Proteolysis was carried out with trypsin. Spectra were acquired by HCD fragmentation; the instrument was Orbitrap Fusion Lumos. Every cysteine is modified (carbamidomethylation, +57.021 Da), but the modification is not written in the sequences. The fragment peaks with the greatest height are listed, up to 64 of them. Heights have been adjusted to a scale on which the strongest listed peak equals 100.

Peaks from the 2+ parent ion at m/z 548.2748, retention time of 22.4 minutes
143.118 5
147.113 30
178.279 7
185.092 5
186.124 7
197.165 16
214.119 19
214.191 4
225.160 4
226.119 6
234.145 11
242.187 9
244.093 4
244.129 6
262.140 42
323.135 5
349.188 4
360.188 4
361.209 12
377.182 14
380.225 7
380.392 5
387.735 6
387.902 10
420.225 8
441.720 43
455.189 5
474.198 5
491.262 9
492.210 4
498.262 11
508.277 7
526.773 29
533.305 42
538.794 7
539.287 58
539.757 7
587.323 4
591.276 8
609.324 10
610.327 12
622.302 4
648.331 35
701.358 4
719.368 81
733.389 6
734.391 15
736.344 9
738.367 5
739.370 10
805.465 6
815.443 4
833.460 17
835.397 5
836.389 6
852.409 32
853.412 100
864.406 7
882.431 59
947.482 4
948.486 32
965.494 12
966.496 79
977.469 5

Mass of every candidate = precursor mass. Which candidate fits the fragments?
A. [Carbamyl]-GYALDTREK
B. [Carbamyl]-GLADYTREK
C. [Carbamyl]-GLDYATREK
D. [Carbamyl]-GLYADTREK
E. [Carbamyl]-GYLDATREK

[Carbamyl]-GLYADTREK, choice D.

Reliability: probable, 85%
Annotation:
147.11,y1+
186.12,a2+
214.12,b2+
349.19,a3+
360.19,y6++
377.18,b3+
441.72,y7++
498.26,y8++
533.31,y4+
539.76,parent-NH3++
648.33,y5+
701.36,y6-H2O+
719.37,y6+
882.43,y7+